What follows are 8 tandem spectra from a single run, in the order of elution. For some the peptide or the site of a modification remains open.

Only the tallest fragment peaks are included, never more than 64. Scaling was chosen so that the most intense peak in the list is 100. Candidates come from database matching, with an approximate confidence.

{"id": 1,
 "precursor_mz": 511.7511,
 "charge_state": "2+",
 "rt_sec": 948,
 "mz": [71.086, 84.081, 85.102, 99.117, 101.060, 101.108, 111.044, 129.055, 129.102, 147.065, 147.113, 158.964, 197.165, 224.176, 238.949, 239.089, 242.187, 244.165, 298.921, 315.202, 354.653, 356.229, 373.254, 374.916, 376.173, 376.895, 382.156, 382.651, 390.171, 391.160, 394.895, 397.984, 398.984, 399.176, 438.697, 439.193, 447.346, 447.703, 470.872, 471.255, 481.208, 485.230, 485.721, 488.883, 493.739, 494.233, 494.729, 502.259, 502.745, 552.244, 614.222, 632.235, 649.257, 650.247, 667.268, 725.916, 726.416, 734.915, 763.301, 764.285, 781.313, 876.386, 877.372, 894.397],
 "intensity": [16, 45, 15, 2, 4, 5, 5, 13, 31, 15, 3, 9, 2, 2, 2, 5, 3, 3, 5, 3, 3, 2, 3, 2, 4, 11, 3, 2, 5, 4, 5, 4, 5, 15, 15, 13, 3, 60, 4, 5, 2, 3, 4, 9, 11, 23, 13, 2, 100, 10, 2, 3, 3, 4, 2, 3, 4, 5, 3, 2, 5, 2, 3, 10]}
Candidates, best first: unknown

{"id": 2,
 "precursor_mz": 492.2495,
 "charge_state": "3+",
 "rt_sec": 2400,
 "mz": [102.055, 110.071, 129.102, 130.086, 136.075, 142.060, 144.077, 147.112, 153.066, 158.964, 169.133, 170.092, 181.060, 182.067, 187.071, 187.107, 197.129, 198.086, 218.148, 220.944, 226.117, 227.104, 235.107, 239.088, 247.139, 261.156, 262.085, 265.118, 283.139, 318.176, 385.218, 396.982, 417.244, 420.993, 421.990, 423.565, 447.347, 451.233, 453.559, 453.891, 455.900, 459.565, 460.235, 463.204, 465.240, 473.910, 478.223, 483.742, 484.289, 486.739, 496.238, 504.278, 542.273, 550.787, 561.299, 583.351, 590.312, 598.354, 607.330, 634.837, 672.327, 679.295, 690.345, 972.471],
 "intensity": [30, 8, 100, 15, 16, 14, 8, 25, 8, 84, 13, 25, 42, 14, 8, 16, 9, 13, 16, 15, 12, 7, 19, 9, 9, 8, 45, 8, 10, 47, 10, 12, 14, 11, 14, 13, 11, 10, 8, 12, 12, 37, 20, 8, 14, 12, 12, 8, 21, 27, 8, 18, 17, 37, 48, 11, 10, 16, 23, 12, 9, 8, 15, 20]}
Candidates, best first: unassigned

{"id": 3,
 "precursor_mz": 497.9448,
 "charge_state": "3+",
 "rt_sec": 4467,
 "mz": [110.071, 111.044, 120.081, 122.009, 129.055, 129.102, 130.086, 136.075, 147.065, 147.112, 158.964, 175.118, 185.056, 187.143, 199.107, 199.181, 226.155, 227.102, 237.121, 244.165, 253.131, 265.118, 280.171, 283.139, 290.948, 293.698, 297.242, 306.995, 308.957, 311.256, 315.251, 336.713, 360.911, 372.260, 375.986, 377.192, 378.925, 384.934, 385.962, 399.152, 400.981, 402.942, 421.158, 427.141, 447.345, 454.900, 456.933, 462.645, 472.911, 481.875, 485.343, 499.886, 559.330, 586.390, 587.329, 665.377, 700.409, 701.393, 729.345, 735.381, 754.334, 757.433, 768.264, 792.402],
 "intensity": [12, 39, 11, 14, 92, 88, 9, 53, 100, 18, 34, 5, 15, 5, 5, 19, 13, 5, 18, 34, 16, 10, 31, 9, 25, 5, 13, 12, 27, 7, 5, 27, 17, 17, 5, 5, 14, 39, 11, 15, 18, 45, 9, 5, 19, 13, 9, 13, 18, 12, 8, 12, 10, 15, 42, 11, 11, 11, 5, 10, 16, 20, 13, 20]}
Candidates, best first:
* YGRPLLGC[+45.9877]TIKPK: 90%
Ion assignments:
129.10	y1-18
130.09	y1-17
136.08	immonium Y
147.11	y1
226.16	y2-18
244.17	y2
293.70	y5(2+)
372.26	y3
377.19	b3
421.16	int. LGC[+45.9877]T
485.34	y4
559.33	a5
586.39	y5
587.33	b5
700.41	b6
735.38	y6
757.43	b7
792.40	y7

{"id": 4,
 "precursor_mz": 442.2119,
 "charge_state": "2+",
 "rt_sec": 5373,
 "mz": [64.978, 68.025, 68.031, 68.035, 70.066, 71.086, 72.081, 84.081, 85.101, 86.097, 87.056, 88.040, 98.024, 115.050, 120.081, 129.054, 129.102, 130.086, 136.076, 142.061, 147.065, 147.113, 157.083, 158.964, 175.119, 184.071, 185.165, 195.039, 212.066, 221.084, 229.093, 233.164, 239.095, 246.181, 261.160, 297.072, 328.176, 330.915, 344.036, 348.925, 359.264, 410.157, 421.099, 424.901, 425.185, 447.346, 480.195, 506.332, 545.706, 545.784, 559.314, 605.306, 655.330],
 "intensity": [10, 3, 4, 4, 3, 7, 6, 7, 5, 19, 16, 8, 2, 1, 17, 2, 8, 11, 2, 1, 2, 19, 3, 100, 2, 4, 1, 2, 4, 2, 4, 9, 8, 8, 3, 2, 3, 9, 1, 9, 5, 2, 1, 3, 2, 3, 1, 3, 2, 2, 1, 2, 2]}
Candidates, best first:
* NNC[+45.9877]FLVK: 90%
Ion assignments:
72.08	immonium V
84.08	immonium K-17
86.10	immonium L/I
87.06	a1
120.08	immonium F
129.10	y1-18
130.09	y1-17
147.11	y1
212.07	b2-17
229.09	b2
246.18	y2
359.26	y3
410.16	int. C[+45.9877]FL
506.33	y4
655.33	y5

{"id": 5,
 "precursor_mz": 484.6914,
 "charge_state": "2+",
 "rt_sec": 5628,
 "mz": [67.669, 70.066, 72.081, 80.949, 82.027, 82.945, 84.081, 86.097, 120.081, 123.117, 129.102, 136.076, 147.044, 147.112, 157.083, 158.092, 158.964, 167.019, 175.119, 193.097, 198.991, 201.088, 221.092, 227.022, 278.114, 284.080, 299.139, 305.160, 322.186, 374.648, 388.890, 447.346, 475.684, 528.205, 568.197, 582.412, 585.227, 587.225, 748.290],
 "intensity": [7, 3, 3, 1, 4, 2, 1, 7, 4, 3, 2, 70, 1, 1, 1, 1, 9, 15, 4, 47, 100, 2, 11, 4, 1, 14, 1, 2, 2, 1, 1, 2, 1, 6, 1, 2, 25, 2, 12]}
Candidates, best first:
* GYYGGC[+45.9877]FR: 90%
Ion assignments:
120.08	immonium F
136.08	immonium Y
158.09	y1-17
175.12	y1
193.10	a2
221.09	b2
278.11	int. YGG
305.16	y2-17
322.19	y2
374.65	y6(2+)
475.68	precursor-18(2+)
528.21	y4
568.20	y5-17
585.23	y5
748.29	y6

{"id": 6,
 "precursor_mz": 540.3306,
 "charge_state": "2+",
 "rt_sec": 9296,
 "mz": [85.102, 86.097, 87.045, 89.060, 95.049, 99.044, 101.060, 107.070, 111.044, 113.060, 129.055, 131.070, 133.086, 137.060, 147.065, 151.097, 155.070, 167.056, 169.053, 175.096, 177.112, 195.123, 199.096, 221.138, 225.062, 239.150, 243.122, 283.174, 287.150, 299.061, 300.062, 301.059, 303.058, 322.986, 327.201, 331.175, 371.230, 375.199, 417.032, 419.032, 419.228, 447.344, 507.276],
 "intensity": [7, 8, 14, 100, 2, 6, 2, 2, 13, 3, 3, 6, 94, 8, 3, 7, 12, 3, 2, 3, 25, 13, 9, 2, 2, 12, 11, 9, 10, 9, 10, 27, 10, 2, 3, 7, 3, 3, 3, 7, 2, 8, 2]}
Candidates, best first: not identified

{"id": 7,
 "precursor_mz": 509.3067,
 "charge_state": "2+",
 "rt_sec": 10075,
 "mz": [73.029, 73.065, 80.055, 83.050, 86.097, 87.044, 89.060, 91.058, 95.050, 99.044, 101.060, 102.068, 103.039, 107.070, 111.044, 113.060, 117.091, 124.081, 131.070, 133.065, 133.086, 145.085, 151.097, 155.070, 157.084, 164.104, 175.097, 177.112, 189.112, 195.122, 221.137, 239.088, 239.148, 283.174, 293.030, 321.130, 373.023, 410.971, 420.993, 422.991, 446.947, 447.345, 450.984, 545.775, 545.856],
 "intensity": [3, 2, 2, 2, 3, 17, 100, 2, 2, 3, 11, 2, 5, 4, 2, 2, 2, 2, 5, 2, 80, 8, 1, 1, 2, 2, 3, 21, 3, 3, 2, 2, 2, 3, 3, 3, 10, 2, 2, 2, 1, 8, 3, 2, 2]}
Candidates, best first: unknown

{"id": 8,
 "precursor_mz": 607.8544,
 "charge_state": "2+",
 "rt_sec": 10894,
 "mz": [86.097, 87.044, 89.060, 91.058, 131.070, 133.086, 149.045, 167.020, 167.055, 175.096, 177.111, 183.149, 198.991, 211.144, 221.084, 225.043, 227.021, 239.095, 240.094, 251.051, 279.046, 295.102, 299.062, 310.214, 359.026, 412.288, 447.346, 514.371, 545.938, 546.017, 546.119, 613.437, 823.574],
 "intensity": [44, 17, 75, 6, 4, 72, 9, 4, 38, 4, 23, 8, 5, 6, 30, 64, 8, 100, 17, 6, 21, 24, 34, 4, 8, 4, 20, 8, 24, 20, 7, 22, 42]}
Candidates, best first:
* EC[+45.9877]LPLVLIIR: 90%
Ion assignments:
86.10	immonium L/I
251.05	a2
279.05	b2
412.29	y7(2+)
514.37	y4
613.44	y5
823.57	y7

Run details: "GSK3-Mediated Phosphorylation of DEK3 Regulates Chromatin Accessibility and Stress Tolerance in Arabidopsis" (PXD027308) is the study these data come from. The biological material was derived from Arabidopsis thaliana. Sample details: material: seedling nuclei; time: 10 days old; treatment: GFP immunoprecipitation; extract: anti-GFP pull-down of cross-linked nuclear extract. Proteins were cut into peptides with trypsin. MS2 spectra: HCD, acquired on Q Exactive.